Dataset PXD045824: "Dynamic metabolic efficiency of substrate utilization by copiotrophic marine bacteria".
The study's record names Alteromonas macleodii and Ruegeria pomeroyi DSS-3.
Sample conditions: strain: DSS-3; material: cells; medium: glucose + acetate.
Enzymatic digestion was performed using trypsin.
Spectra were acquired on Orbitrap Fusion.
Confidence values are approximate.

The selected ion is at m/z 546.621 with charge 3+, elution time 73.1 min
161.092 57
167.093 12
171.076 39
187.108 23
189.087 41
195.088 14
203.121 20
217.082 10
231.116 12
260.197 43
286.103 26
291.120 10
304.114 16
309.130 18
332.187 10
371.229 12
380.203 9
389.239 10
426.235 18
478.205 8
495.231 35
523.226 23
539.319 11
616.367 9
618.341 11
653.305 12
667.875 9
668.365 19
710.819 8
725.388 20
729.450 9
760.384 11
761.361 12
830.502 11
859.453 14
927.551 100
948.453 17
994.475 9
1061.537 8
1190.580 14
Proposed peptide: STDVNGHPTLNIELK
Probability: 0.99
Formula: C70H116N20O25
Calculated monoisotopic mass: 1636.8420 Da
Explained intensity: 67%
Bonds covered: 9 of 14
Protein's organism: Ruegeria pomeroyi
Observed mass: 1636.841 Da
Stretches of unproven order: S1-T2, N5-H7, N11-I12, L14-K15
Assigned peaks:
  161.092 a2
  167.093 internal-GH-CO
  171.076 b2-H2O
  189.087 b2
  195.088 internal-GH
  217.082 internal-TD
  260.197 y2
  286.103 b3-H2O
  304.114 b3
  309.130 internal-NGH
  371.229 y3-H2O
  389.239 y3
  426.235 internal-PTLN
  539.319 internal-PTLNI
  616.367 y5
  618.341 y11++
  667.875 y12++
  668.365 internal-PTLNIE
  725.388 y13++
  729.450 y6
  830.502 y7
  927.551 y8